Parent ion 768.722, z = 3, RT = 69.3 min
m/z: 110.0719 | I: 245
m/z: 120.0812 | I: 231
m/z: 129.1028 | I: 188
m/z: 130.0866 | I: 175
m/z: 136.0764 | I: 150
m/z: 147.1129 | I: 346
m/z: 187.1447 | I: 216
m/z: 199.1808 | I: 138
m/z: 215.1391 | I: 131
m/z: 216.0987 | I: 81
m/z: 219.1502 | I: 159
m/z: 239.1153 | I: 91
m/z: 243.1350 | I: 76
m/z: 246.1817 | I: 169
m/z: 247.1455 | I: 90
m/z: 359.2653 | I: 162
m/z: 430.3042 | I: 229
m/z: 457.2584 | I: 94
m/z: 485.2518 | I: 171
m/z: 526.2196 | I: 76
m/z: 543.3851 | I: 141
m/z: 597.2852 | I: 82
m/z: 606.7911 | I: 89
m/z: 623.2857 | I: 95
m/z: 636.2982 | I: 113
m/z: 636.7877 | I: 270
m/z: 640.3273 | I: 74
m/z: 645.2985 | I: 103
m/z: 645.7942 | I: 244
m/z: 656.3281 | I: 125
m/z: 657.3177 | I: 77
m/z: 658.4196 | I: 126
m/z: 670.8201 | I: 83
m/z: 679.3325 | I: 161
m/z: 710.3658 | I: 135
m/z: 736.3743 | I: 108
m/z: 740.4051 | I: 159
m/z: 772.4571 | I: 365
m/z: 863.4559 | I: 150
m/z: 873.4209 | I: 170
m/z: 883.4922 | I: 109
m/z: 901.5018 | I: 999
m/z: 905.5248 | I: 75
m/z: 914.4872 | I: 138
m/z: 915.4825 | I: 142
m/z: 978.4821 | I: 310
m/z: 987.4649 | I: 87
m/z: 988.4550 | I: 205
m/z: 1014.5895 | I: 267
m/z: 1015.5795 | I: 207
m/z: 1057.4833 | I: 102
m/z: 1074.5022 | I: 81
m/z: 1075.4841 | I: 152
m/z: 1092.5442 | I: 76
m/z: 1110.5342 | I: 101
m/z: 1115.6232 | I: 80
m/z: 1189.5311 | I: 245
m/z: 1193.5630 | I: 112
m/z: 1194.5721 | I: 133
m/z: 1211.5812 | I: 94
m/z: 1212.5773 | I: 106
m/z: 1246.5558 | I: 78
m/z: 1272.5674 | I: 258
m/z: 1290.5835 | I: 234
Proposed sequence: VFTHPQYN[+0.9840]SNTIENDIALVK
Confidence in the match: 0.75
Runners-up: VFTHPQYNSN[+0.9840]TIENDIALVK - 0.20
Protein: chymotrypsin (ctrb.3, Q561U4)
Organism: Danio rerio
Neutral mass: 2303.144 Da
Marked peaks (first sequence): 147.1129: y1 | 246.1817: y2 | 359.2653: y3 | 430.3042: y4 | 543.3851: y5 | 658.4196: y6 | 772.4571: y7 | 901.5018: y8 | 1014.5895: y9 | 1115.6232: y10 | 247.1455: b2 | 485.2518: b4 | 710.3658: b6 | 873.4209: b7 | 988.4550: b8 | 1075.4841: b9 | 1189.5311: b10 | 1290.5835: b11 | 645.7942: b11++ | 129.1028: y1-H2O | 130.0866: y1-NH3 | 883.4922: y8-H2O | 1057.4833: b9-H2O | 1272.5674: b11-H2O | 636.7877: b11-H2O++ | 219.1502: a2 | 457.2584: a4 | 187.1447: int(TI-CO) | 215.1391: int(TI) | 216.0987: int(NT) | 239.1153: int(TH) | 243.1350: int(IE) | 110.0719: imm. H | 120.0812: imm. F | 136.0764: imm. Y

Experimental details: Species of origin: Danio rerio. Sample conditions: material: gastrointestinal tract. Cleavage enzyme: trypsin. Spectra were recorded on Q Exactive HF using HCD fragmentation.